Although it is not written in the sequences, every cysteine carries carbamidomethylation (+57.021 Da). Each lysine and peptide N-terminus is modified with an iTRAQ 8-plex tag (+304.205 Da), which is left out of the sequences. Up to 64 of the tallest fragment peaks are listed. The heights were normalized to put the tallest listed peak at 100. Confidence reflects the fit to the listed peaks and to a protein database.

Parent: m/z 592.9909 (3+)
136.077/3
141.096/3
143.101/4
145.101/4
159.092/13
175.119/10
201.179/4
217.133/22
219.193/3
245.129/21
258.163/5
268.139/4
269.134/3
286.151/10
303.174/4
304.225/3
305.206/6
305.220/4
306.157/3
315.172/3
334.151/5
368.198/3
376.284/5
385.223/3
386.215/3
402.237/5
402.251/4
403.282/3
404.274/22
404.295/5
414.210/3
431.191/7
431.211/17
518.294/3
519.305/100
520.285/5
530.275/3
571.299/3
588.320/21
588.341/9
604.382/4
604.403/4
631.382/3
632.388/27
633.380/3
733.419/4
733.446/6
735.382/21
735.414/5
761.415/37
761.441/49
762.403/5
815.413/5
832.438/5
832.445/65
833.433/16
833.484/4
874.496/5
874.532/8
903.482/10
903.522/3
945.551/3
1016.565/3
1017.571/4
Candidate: VDIELAPFWVQR
Confidence in the match: very high, 99%
PTMs: only the fixed ones
Monoisotopic mass: 1775.9877 Da
Error: -20.7 ppm
Cleavages seen: 11 of 11
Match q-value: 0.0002
Source protein: Probable glucan 1,3-alpha-glucosidase (Ahy_B08g089200, A0A444XX03)
Location: 891-902
Measured neutral mass: 1775.951 Da
Residues the ladder does not order: none
Matched peaks: {"y1": 175.119, "y2": 303.174, "y3": 402.251, "y4": 588.320, "y5": 735.382, "y5++": 368.198, "y6": 832.445, "y7": 903.482, "y8": 1016.565, "b1": 404.274, "b2": 519.305, "b3": 632.388, "b4": 761.441, "b5": 874.532, "b6": 945.551, "y2-NH3": 286.151, "y3-NH3": 385.223, "y4-NH3": 571.299, "y6-NH3": 815.413, "a1": 376.284, "a3": 604.403, "a4": 733.446, "int(PF-CO)": 217.133, "int(PF)": 245.129, "int(FW-CO)": 306.157, "int(FW)": 334.151, "int(WVQ)": 414.210, "int(PFW)": 431.211, "int(PFWV)": 530.275, "immonium W": 159.092, "cleaved tag": 305.206, "b3 M+1": 633.380}

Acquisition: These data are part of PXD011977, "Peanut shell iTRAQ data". The sample was taken from Arachis hypogaea. Sample details: run type: fraction series; material: shell; extract: high-pH reversed-phase peptide fraction; itraq channels: mixed treatment conditions. Protease for the digest: trypsin. For these measurements the instrument was TripleTOF 5600.